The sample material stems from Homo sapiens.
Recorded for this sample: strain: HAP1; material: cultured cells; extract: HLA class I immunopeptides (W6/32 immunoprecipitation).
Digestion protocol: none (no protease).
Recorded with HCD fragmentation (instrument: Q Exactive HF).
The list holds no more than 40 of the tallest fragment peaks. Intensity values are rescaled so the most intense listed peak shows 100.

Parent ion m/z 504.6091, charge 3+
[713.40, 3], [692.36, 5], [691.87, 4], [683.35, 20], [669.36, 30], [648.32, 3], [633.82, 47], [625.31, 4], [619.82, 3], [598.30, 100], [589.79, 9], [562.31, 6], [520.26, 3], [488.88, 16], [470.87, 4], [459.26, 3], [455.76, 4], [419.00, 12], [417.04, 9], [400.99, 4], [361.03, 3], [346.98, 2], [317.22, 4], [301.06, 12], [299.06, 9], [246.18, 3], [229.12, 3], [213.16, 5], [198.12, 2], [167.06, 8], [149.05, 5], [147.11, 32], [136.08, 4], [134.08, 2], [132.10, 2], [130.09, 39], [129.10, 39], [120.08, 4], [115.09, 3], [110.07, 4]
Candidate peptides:
  REFSQIRYDAVK (prob. 0.99)
Elemental formula: C67H106N20O20 | Calculated mass: 1510.7892 Da | Precursor mass error: +10.7 ppm | Intensity explained: 73%
Peak identities: y1 147.11; y2 246.18; y3 317.22; b4 520.26; b5 648.32; b7++ 459.26; b9++ 598.30; b10++ 633.82; b11++ 683.35; y1-H2O 129.10; y1-NH3 130.09; y11-H2O++ 669.36; b9-NH3++ 589.79; b10-NH3++ 625.31; immonium F 120.08; immonium Y 136.08